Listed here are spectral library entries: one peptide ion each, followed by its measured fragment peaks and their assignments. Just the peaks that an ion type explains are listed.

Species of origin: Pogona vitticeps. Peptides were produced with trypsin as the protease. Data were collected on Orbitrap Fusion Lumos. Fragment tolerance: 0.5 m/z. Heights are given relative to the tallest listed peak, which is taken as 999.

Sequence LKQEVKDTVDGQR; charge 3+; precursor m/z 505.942
360.31: 364 [y3]
468.43: 549 [y12^3+]
475.27: 530 [y4]
500.29: 423 [prec-H2O^3+]
509.43: 238 [y9^2+]
573.67: 181 [y10^2+]
574.37: 303 [y5]
637.99: 999 [y11^2+]
675.36: 275 [y6]
693.10: 202 [y12-H2O^2+]
701.78: 254 [y12^2+]
790.45: 498 [y7]
918.52: 206 [y8]
Assignment confidence: 0.99